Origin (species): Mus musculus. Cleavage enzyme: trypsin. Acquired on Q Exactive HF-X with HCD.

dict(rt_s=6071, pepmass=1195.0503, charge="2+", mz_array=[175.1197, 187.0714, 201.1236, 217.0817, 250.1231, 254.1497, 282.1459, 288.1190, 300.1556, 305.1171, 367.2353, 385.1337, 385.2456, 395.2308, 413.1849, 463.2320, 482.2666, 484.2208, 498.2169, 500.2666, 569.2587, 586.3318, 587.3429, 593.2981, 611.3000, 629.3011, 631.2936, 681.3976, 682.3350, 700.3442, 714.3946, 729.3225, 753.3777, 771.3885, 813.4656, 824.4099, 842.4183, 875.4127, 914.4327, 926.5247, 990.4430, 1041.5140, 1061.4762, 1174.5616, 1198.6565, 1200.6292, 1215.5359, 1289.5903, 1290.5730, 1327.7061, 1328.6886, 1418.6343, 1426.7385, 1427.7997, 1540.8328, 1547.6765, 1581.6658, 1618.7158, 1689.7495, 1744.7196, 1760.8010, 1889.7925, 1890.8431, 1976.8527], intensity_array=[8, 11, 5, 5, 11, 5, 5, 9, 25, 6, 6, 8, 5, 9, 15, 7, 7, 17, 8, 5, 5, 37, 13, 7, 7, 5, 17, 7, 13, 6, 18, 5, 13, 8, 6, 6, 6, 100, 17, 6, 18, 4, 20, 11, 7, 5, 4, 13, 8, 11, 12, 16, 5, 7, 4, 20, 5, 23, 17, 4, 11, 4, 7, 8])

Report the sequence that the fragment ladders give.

For the precursor at m/z 1195.0503 in charge state 2+, the neutral mass is 2388.086 Da.

Start at 19.018 (water plus a proton) and follow the y series from the C-terminus:
y2 250.1231: +231.1053 = a gap that fits C + K (order open)
y3 413.1849: +163.0618 = Y
y4 484.2208: +71.0359 = A
y5 631.2936: +147.0728 = F
y7 875.4127: +244.1191 = a gap that fits F + P, or L/I + M (order open)
y8 990.4430: +115.0303 = D
y9 1061.4762: +71.0332 = A
y10 1174.5616: +113.0854 = L/I
y11 1289.5903: +115.0287 = D
y12 1418.6343: +129.0440 = E
y13 1547.6765: +129.0422 = E
y14 1618.7158: +71.0393 = A
y15 1689.7495: +71.0337 = A
y16 1760.8010: +71.0515 = A
Taking the last y ion from MH+ leaves 628.29 = a gap that this step does not resolve

b series from the N-terminal end, starting value H+ (1.007):
b 187.0714: +186.0641 = a gap that fits W, or A + D, or E + G (order open)
b 300.1556: +113.0842 = L/I
b 500.2666: +200.1110 = a gap that fits L/I + S, or T + V (order open)
b 700.3442: +200.0776 = a gap that fits A + E, or C + P (order open)
b 771.3885: +71.0443 = A
b 842.4183: +71.0298 = A
b 1215.5359: +373.1176 = a gap that this step does not resolve

From b 500.2666, y 1760.8010 and the neutral mass: 129.03 = E

Result: [186.0641]L[200.1110]EAAAEEDLAD[244.1191]FAY[231.1053], incomplete where a mass is shown. Each L may be isoleucine.

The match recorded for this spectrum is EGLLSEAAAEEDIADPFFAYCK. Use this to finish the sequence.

186.0641: EG, 186.064 by calculation
200.1110: LS, 200.116 by calculation
244.1191: PF, 244.121 by calculation
231.1053: CK, 231.104 by calculation
The whole peptide comes to 2388.083 Da, against 2388.086 measured.

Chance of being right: 0.99
Ions assigned:
b2	187.0714
internal LS	201.1236
internal SE	217.0817
y2	250.1231
b3-H2O	282.1459
internal SEA	288.1190
b3	300.1556
b4-H2O	395.2308
y3	413.1849
internal PFFA	463.2320
b5-H2O	482.2666
y4	484.2208
b5	500.2666
b6-H2O	611.3000
y5	631.2936
b7-H2O	682.3350
b7	700.3442
b8-H2O	753.3777
b8	771.3885
b9-H2O	824.4099
b9	842.4183
y7	875.4127
y8	990.4430
y9	1061.4762
y10	1174.5616
b12	1215.5359
y11	1289.5903
y12	1418.6343
y13	1547.6765
y14	1618.7158
y15	1689.7495
y16	1760.8010
y18	1976.8527